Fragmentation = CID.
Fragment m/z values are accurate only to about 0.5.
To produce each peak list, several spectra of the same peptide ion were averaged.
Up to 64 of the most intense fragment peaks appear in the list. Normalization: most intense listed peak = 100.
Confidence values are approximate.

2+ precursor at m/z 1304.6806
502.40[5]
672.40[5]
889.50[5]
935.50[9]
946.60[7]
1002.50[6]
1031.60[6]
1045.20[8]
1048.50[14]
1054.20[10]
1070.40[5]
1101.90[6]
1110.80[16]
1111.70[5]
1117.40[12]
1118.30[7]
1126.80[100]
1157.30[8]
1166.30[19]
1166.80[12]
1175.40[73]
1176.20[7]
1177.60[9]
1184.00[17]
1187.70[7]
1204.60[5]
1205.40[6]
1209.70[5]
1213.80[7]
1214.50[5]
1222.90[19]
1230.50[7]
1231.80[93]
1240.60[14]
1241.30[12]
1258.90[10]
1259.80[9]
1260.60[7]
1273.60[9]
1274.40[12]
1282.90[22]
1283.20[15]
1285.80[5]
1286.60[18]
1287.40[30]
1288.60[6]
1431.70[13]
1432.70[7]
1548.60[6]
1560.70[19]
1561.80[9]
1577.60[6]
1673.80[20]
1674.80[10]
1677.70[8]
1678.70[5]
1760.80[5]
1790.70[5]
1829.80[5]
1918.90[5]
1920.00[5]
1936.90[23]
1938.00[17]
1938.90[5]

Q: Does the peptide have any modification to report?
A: Yes, the peptide bears carbamidomethylation on C16.

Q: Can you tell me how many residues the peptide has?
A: A total of 22 residues.

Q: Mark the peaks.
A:
502.40	y4+
935.50	y8+
1048.50	y9+
1177.60	y10+
1577.60	y13+
1936.90	y16+
1184.00	y20++
672.40	b6+
1031.60	b9+
1187.70	b10+
1431.70	b12+
1560.70	b13+
1673.80	b14+
1760.80	b15+
1054.20	b18++
1231.80	b21++
1918.90	y16-H2O+
1110.80	b19++ or y19-H2O++
1175.40	b20++ or y20-H2O++
1432.70	b12+ isotope
1561.80	b13+ isotope
1674.80	b14+ isotope
1920.00	y16-H2O+ isotope
1938.00	y16+ isotope

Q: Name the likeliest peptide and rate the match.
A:
- IKEVTTPYVRDEELSC[+57.0215]SVLELK, 98%